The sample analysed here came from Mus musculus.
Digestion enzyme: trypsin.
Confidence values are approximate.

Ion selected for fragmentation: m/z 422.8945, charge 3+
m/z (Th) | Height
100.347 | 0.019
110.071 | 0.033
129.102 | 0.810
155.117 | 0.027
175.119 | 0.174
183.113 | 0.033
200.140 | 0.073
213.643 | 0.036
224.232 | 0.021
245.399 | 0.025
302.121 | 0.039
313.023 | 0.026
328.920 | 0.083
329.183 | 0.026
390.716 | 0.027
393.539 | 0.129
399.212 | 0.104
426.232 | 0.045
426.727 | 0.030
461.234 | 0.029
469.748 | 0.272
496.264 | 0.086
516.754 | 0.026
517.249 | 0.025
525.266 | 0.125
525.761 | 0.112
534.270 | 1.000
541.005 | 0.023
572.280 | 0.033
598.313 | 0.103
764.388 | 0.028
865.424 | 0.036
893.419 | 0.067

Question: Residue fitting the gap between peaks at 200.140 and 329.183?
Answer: They sit 129.043 apart, and that matches glutamate (E) (residue mass 129.043).

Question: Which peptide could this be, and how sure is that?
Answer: AKESAQRPSHR
Certainty: secure, 99%
Next best: n/a

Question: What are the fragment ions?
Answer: 175.119 is y1+ | 399.212 is y3+ | 496.264 is y4+ | 390.716 is y6++ | 426.232 is y7++ | 469.748 is y8++ | 534.270 is y9++ | 598.313 is y10++ | 200.140 is b2+ | 329.183 is b3+ | 461.234 is y8-NH3++ | 525.266 is y9-H2O++ | 525.761 is y9-NH3++ | 183.113 is b2-NH3+ | 110.071 is Imm-H